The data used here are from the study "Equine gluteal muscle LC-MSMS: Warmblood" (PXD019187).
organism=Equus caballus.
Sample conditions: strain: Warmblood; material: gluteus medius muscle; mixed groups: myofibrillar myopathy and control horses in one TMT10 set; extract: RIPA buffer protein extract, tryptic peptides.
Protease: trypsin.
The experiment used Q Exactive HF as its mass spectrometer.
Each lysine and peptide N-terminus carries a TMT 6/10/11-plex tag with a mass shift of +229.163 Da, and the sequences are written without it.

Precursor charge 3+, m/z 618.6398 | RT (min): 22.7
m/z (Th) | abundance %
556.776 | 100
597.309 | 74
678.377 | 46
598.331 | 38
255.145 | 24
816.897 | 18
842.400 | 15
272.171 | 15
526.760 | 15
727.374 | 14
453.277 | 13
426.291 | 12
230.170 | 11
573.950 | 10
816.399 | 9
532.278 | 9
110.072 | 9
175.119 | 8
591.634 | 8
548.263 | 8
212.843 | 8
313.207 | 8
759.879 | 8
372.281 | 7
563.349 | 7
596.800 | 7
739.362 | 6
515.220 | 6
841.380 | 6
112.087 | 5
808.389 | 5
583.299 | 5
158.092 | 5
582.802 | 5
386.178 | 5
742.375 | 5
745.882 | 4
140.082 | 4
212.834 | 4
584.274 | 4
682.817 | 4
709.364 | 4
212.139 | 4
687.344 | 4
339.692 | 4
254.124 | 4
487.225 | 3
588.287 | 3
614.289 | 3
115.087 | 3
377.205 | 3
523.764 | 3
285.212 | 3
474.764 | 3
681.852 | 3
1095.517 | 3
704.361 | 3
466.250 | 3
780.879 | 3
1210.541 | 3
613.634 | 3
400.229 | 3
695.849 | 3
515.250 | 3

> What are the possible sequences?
{"M(ox)LHDNRDEPTQPR": "99%"}

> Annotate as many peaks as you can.
110.072,immonium H
112.087,immonium R-NH3
158.092,y1-NH3+
175.119,y1+
230.170,cleaved tag
255.145,y2-NH3+
272.171,y2+
377.205,b1+
386.178,int. DNR
400.229,y3+
426.291,b2-CH4SO+
515.220,int. NRDE
548.263,y9-NH3++
556.776,y9++
563.349,b3-CH4SO+
597.309,precursor-CH4SO+++
598.331,y5+
614.289,y10++
678.377,b4-CH4SO+
682.817,y11++
709.364,y6-H2O+
727.374,y6+
739.362,y12++
742.375,b4+
842.400,y7+
1095.517,y9-NH3+
1210.541,y10-NH3+

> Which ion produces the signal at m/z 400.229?
m/z 400.229 is due to y3+, that is, the last 3 residues (QPR), charge 1+.

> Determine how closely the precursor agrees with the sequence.
Theory gives m/z 618.6424; the error is then -4.2 ppm.

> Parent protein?
PDZ and LIM domain protein 3 (PDLIM3, A0A3Q2I6V4), residues 188 to 200.